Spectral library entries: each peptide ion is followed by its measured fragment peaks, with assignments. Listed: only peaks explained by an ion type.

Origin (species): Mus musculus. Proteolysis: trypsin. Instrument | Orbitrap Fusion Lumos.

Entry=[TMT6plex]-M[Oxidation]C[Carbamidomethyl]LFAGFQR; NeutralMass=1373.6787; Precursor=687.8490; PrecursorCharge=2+
mz[120.081]=49 = immonium F,
mz[158.093]=8 = y1-NH3,
mz[175.119]=45 = y1,
mz[230.171]=54 = tag ion,
mz[276.135]=10 = int. FAG,
mz[286.152]=16 = y2-NH3,
mz[473.239]=20 = b2-CH4SO,
mz[507.269]=7 = y4,
mz[578.306]=10 = y5,
mz[586.324]=28 = b3-CH4SO,
mz[655.849]=100 = precursor-CH4SO²⁺,
mz[725.375]=13 = y6,
mz[733.392]=30 = b4-CH4SO,
mz[779.386]=8 = b4-H2O,
mz[804.430]=19 = b5-CH4SO,
mz[838.459]=27 = y7,
mz[861.451]=36 = b6-CH4SO,
mz[998.489]=18 = y8,
mz[1008.519]=8 = b7-CH4SO
//
ID confidence: 0.99

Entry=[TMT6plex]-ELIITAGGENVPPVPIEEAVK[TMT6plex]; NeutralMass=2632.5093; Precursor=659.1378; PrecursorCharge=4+
mz[183.149]=21 = int. PI-CO,
mz[195.113]=11 = int. PP,
mz[211.144]=16 = int. PI,
mz[230.114]=16 = int. TAG,
mz[230.171]=64 = tag ion,
mz[244.093]=15 = int. EN,
mz[294.182]=25 = int. VPP,
mz[359.213]=14 = b1,
mz[376.276]=100 = y1,
mz[472.297]=35 = b2,
mz[475.345]=51 = y2,
mz[546.382]=25 = y3,
mz[585.382]=47 = b3,
mz[654.393]=19 = y10²⁺,
mz[675.425]=17 = y4,
mz[698.466]=35 = b4,
mz[799.513]=23 = b5,
mz[804.467]=19 = y5,
mz[1014.605]=16 = y7,
mz[1015.605]=17 = y7+i,
mz[1113.635]=13 = b9
//
ID confidence: 0.99

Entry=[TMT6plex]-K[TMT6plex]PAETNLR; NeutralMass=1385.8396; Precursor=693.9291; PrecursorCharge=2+
mz[158.093]=7 = y1-NH3,
mz[175.119]=56 = y1,
mz[230.171]=100 = tag ion,
mz[271.177]=10 = y2-NH3,
mz[298.140]=8 = int. PAE,
mz[385.221]=8 = y3-NH3,
mz[442.784]=13 = b4²⁺,
mz[493.309]=7 = b5²⁺,
mz[503.295]=32 = y4,
mz[550.330]=31 = b6²⁺,
mz[559.434]=31 = a1,
mz[587.429]=54 = b1,
mz[606.873]=7 = b7²⁺,
mz[684.924]=8 = precursor-H2O²⁺,
mz[685.416]=24 = precursor-NH3²⁺,
mz[755.519]=6 = b3,
mz[800.427]=71 = y7,
mz[884.562]=11 = b4,
mz[1099.652]=10 = b6
//
ID confidence: 0.99

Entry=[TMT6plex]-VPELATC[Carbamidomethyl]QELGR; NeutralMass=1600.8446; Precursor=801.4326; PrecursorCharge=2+
mz[133.043]=2 = immonium C(cam),
mz[158.093]=3 = y1-NH3,
mz[175.119]=8 = y1,
mz[199.108]=5 = int. PE-CO,
mz[215.114]=2 = y2-NH3,
mz[227.103]=10 = int. PE,
mz[230.171]=100 = tag ion,
mz[232.141]=3 = y2,
mz[289.097]=4 = int. C[Carbamidomethyl]Q,
mz[301.244]=42 = a1,
mz[329.240]=26 = b1,
mz[340.188]=8 = int. PEL,
mz[345.225]=8 = y3,
mz[411.225]=3 = int. PELA,
mz[418.140]=4 = int. C[Carbamidomethyl]QE,
mz[474.268]=2 = y4,
mz[519.188]=3 = int. TC[Carbamidomethyl]QE,
mz[555.335]=6 = b3,
mz[668.420]=4 = b4,
mz[739.457]=5 = b5,
mz[762.358]=3 = y6,
mz[840.505]=2 = b6,
mz[863.406]=3 = y7,
mz[934.443]=6 = y8,
mz[1047.527]=9 = y9,
mz[1176.569]=3 = y10,
mz[1255.612]=2 = y11-H2O,
mz[1256.603]=3 = y11-NH3,
mz[1273.623]=35 = y11
//
ID confidence: 0.99

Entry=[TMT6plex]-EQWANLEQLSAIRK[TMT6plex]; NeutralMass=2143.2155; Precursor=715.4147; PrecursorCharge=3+
mz[159.092]=10 = immonium W,
mz[230.171]=100 = tag ion,
mz[331.219]=15 = a1,
mz[359.214]=28 = b1,
mz[376.277]=25 = y1,
mz[459.278]=8 = a2,
mz[487.273]=32 = b2,
mz[515.352]=9 = y2-NH3,
mz[522.842]=8 = y7²⁺,
mz[628.436]=8 = y3-NH3,
mz[645.359]=10 = a3,
mz[673.353]=21 = b3,
mz[699.474]=9 = y4-NH3,
mz[744.391]=19 = b4,
mz[786.507]=16 = y5-NH3,
mz[803.533]=8 = y5,
mz[858.433]=35 = b5,
mz[899.590]=7 = y6-NH3,
mz[971.518]=9 = b6,
mz[1044.676]=8 = y7,
mz[1100.561]=11 = b7,
mz[1173.718]=9 = y8
//
ID confidence: 0.99